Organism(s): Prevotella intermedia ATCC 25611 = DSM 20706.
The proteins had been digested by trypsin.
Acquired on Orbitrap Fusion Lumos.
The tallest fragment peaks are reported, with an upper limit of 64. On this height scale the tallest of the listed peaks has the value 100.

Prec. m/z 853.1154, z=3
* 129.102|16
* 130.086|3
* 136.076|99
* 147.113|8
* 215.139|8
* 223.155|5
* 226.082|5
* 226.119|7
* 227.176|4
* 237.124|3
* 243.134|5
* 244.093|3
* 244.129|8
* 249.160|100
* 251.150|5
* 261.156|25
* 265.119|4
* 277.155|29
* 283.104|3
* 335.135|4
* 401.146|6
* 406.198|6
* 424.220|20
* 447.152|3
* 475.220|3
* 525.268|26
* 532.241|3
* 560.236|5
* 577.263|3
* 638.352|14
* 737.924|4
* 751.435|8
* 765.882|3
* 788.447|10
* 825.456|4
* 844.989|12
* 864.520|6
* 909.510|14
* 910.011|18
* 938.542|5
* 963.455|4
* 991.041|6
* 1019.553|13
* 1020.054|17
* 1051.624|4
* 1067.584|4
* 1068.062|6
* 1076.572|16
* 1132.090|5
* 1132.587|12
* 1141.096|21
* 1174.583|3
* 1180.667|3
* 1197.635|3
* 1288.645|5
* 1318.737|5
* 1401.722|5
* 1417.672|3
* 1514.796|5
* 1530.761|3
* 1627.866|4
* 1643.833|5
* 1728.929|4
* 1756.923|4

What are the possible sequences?
YLENGYEITRPNGSVLLLTYNK - 0.99

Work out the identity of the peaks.
129.102  y1-H2O
130.086  y1-NH3
136.076  immonium Y
147.113  y1
215.139  internal IT
226.082  internal EN-H2O
227.176  internal LL
237.124  internal TY-CO
243.134  internal LE
244.093  internal EN
244.129  y2-NH3
249.160  a2
261.156  y2
265.119  internal TY
277.155  b2
335.135  internal NGY
406.198  b3
424.220  y3
525.268  y4
560.236  b5-NH3
577.263  b5
638.352  y5
737.924  y13 2+
751.435  y6
788.447  y14 2+
844.989  y15 2+
864.520  y7
909.510  y16 2+
910.011  y16 2+ M+1
991.041  y17 2+
1019.553  y18 2+
1020.054  y18 2+ M+1
1068.062  y19-NH3 2+
1076.572  y19 2+
1132.090  y20-H2O 2+
1132.587  y20-NH3 2+
1141.096  y20 2+
1197.635  y21 2+
1318.737  y12

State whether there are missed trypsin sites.
Missed cleavages: none.

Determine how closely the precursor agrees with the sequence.
Error +0.8 ppm vs. calculated m/z 853.1147.

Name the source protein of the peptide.
DUF3332 domain-containing protein (CTI16_07595, A0A2G8I691), residues 102 to 123; it is shared, with other genes numbering 6.